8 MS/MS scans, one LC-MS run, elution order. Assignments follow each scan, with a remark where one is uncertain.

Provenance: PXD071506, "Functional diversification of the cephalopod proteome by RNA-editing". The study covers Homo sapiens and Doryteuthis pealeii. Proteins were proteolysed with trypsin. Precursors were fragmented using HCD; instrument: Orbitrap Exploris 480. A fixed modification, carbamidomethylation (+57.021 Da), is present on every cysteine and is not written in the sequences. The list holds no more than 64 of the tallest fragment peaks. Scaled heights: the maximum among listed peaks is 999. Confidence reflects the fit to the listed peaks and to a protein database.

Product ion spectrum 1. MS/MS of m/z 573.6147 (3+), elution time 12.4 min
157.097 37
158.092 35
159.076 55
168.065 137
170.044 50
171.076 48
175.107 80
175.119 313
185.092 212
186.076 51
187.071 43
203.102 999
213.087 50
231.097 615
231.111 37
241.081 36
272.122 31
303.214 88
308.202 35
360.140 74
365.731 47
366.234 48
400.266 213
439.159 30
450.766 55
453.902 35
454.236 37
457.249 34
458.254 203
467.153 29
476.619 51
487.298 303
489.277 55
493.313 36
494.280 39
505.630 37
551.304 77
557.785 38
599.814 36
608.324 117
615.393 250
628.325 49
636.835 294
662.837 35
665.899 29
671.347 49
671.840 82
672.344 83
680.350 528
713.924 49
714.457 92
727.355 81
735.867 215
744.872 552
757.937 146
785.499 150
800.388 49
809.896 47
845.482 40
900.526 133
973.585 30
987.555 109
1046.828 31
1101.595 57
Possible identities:
1. TEESGNNSDAVKSPKR (confidence 0.99)
Mods: none | Residues whose order the peaks leave open: T1-E2
Fragment annotation:
ion	m/z
a2+	203.102
b2+	231.097
y14++	744.872
y13++	680.350
y1+	175.119
y4+	487.298
y12++	636.835
y5+	615.393
y14-H2O++	735.867
y3+	400.266
int SP	185.092
y7+	785.499
y8+	900.526
y11++	608.324
y9+	987.555
y6+	714.457
y2+	303.214
y13-NH3++ isotope	672.344
y13-NH3++	671.840
y10++	551.304
b3+	360.140
y10+	1101.595
int DA-CO	159.076
y8++	450.766
b2-H2O+	213.087
y13-H2O++	671.347
y15-H2O++	800.388
y12-NH3++	628.325
int DA	187.071
y9++	494.280
y13+++ isotope	454.236
int SP-CO	157.097
y11-NH3++	599.814
y5++	308.202
y1-NH3+	158.092
y13+++	453.902

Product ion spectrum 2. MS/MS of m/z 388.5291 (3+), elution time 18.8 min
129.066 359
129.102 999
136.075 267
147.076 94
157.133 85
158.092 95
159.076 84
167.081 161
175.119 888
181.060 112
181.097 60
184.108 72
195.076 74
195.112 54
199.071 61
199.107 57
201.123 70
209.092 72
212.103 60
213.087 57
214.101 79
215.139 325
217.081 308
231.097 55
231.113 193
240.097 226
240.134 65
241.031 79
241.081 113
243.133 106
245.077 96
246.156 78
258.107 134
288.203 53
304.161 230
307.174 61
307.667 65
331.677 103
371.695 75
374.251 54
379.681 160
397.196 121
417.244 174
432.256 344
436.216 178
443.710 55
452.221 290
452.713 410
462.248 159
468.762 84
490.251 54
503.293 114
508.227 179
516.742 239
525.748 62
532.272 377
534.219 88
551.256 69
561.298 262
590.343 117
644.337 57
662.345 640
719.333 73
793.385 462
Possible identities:
1. LEQMTEKER (confidence 0.99)
Mods: none | Residues whose order the peaks leave open: none
Fragment annotation:
ion	m/z
y1+	175.119
y5+	662.345
y6+	793.385
y7-NH3++	452.713
y3+	432.256
a2+	215.139
y7-H2O++	452.221
y4+	561.298
y8-H2O++	516.742
y2+	304.161
int EQ-H2O	240.097
int EQ	258.107
y6++	397.196
b2+	243.133
y5++	331.677
y1-NH3+	158.092
y8++	525.748
y5-H2O+	644.337
int TE-H2O	213.087
int TE	231.097

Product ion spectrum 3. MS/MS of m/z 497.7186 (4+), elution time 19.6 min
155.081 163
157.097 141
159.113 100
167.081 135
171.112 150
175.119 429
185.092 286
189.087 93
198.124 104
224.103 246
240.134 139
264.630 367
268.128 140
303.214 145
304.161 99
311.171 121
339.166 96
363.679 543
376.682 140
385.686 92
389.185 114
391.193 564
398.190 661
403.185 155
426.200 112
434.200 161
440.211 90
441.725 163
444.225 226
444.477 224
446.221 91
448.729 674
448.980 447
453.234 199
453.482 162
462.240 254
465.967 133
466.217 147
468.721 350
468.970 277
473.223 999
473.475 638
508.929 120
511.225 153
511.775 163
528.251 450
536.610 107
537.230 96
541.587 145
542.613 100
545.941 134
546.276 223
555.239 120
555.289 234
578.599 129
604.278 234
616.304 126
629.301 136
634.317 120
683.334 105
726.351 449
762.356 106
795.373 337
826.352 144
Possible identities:
1. S[Phospho]PTASEKSVKS[Phospho]PTHSER (confidence 0.70)
2. SPTAS[Phospho]EKSVKS[Phospho]PTHSER (confidence 0.15)
3. SPT[Phospho]ASEKSVKS[Phospho]PTHSER (confidence 0.10)
Positional isomers that this scan does not fully resolve.
Fragment annotation for the leading candidate:
ion	m/z
precursor-H3PO4++++	473.223
y7-H3PO4++	398.190
precursor-H3PO4++++ isotope	473.475
y3+	391.193
y6++	363.679
y4+	528.251
y6+	726.351
y1+	175.119
y4++	264.630
y7-H3PO4+	795.373
y8-H3PO4++	462.240
y10-H3PO4++	555.289
y10++	604.278
y9-H3PO4++	511.775
y10+++	403.185
y8++	511.225
y14+++	541.587
b3-H3PO4+	268.128
y5+	629.301
b2-H3PO4+	167.081
b6-H3PO4+	555.239
b5-H3PO4+	426.200
b7-H3PO4+	683.334
y2+	304.161
b4-H3PO4+	339.166
b8-H3PO4++	385.686

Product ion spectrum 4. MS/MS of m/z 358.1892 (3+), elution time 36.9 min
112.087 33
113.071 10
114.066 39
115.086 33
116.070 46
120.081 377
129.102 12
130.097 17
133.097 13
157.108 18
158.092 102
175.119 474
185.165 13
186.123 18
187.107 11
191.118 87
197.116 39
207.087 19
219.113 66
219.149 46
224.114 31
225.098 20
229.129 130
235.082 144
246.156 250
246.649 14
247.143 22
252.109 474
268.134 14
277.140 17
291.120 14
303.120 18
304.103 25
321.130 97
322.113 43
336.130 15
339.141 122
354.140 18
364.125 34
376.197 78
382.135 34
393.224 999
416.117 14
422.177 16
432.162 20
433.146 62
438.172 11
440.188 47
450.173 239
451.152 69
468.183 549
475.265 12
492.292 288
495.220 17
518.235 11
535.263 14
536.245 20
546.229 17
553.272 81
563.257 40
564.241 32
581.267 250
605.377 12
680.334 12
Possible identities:
1. NHSEIVFAR (confidence 0.99)
Mods: none | Residues whose order the peaks leave open: N1-H2
Fragment annotation:
ion	m/z
y3+	393.224
b4+	468.183
b2+	252.109
y1+	175.119
immonium F	120.081
y4+	492.292
y2+	246.156
b5+	581.267
b4-H2O+	450.173
b2-NH3+	235.082
y2-NH3+	229.129
b3+	339.141
y1-NH3+	158.092
b3-H2O+	321.130
int FA-CO	191.118
a5+	553.272
y3-NH3+	376.197
b4-NH3+	451.152
int FA	219.113
a4+	440.188
int VF-CO	219.149
b3-NH3+	322.113
b5-H2O+	563.257
y3++	197.116
immonium R-NH3	112.087
b5-NH3+	564.241
a2+	224.114
int VF	247.143
int HS	225.098
int HS-H2O	207.087
int HSE	354.140
y1-H2O+	157.108
int HSE-H2O	336.130
y4++	246.649
b6+	680.334
y5+	605.377
y4-NH3+	475.265

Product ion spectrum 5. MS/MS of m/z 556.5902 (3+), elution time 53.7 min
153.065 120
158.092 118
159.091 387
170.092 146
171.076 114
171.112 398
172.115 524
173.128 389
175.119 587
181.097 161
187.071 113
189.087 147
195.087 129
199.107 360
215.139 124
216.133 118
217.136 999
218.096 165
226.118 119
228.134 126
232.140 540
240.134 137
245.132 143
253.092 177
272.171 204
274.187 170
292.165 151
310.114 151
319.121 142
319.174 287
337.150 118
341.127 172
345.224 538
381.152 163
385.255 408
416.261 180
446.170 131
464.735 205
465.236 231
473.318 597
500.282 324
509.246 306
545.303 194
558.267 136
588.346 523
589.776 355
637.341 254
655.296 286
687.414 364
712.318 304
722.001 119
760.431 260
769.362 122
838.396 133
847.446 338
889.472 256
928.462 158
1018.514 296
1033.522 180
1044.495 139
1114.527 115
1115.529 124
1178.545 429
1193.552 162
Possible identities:
1. MLNMCEESKEAGIR (confidence 0.99)
Mods: only the fixed ones | Residues whose order the peaks leave open: M1-L2, S8-K9, G12-I13
Fragment annotation:
ion	m/z
a2+	217.136
y1+	175.119
y3+	345.224
y10+	1178.545
y10++	589.776
y12++	712.318
y9+	1018.514
y11++	655.296
y7+	760.431
y8+	889.472
y5+	545.303
y4+	416.261
b2+	245.132
y1-NH3+	158.092

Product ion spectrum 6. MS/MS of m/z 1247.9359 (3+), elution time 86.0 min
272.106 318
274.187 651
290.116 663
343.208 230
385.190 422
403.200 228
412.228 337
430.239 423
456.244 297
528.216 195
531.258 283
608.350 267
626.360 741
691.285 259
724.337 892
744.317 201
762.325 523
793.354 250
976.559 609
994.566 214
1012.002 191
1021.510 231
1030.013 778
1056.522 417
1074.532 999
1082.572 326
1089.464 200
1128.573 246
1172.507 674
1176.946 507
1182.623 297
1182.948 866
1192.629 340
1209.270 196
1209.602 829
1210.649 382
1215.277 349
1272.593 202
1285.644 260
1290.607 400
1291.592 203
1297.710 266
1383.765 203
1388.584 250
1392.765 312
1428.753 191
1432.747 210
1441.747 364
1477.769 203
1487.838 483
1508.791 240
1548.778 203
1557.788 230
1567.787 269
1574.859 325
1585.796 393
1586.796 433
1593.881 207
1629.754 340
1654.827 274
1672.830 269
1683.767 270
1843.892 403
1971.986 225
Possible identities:
1. AMSLQCAPTEKPLSDTIKSPVVSEPAIS[Phospho]PVSS[Phospho]VR (confidence 0.95)
Mods: phosphorylation on S28 and phosphorylation on S32 | Residues whose order the peaks leave open: A1-S3, P8-E10, K11-D15, T16-I17, P20-V22, S23-E24, P25-S28, P29-V30, S31-S32, V33-R34
Fragment annotation:
ion	m/z
y10-H3PO4+	1074.532
y6+	724.337
b19++	1030.013
y6-H3PO4+	626.360
y10+	1172.507
b3+	290.116
y2+	274.187
b7+	762.325
y15-H3PO4+ isotope	1586.796
y4-H3PO4+	430.239
b4-H2O+	385.190
b17+	1843.892
y12-H3PO4+	1290.607
y15-H3PO4+	1585.796
y27-H3PO4++	1441.747
precursor-H3PO4+++	1215.277
b15+	1629.754
b3-H2O+	272.106
int PTEK	456.244
b5+	531.258
y15+	1683.767
y16-H3PO4+	1672.830
b24++	1285.644
b6+	691.285
y7-H3PO4+	793.354
y12+	1388.584
y3-H3PO4+	343.208
b4+	403.200
b18+	1971.986
b10+	1089.464
y4+	528.216

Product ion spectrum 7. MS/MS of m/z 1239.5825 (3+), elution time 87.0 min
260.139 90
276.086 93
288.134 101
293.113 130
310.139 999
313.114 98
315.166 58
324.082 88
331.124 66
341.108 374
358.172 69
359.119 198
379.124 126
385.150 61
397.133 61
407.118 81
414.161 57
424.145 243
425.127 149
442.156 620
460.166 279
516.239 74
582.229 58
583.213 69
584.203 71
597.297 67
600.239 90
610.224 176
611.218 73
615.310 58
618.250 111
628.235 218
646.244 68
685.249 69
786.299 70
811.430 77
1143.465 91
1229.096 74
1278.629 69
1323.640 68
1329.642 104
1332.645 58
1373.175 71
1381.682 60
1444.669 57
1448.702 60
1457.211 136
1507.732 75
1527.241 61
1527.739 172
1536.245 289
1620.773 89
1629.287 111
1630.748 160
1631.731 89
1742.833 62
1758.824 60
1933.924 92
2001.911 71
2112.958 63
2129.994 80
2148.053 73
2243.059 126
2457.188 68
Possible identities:
1. ENDTWGTGSNVVTILQNEKGEDKANYTQNTVYQ (confidence 0.90)
Mods: none | Residues whose order the peaks leave open: E1-D3, G8-V11, T13-I14, L15-Q16, N17-E18, K19-E21, K23-V31, Y32-Q33
Fragment annotation:
ion	m/z
y2+	310.139
b4-H2O+	442.156
b3-H2O+	341.108
y28++	1536.245
b4+	460.166
b5-H2O+	628.235
b3+	359.119
y28-NH3++	1527.739
y26++	1457.211
y2-NH3+	293.113
y19+	2243.059
y29++	1629.287
a5+	618.250
y11+	1329.642
int TW	288.134
b11-H2O+	1143.465
int TW-CO	260.139
y29-NH3++	1620.773
y27++	1507.732
y21++	1229.096
y17+	2001.911
b7-H2O+	786.299
int GSNV	358.172
y22++	1278.629
b5+	646.244
y21+	2457.188
a3+	331.124
y18-NH3+	2112.958
y28-H2O++	1527.241
y15+	1758.824
y26-NH3++	1448.702
int EKG	315.166
y12+	1444.669

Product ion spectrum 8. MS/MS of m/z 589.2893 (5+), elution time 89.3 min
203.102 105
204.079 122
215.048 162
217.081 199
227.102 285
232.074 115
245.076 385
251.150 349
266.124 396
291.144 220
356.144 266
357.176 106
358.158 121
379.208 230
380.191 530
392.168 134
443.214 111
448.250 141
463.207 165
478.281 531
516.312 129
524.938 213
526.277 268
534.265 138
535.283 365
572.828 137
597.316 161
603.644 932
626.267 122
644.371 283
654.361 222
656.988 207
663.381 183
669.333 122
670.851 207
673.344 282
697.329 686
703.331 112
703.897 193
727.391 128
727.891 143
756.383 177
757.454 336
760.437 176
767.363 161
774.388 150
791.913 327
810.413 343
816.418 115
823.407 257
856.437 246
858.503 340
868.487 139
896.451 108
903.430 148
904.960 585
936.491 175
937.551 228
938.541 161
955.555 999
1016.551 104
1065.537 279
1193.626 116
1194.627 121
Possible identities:
1. GAHIFFTEACPEELFKELCKSTTAR (confidence 0.99)
Mods: only the fixed ones | Residues whose order the peaks leave open: G1-H3, T22-R25
Fragment annotation:
ion	m/z
y15+++	603.644
y15++	904.960
b3+	266.124
y5+	535.283
y13++	791.913
b6+	673.344
y9+	1065.537
b5+	526.277
int PEE	356.144
y7+	823.407
y14++	856.437
b4+	379.208
y16+++	656.988
y11++	670.851
y6+	663.381
b7-H2O+	756.383
y8+	936.491
y10++	597.316
b7+	774.388
b8+	903.430
y12++ isotope	727.891
y4+	448.250
y12++	727.391
y10+ isotope	1194.627
y10+	1193.626
b8-H2O++	443.214
y15-NH3++	896.451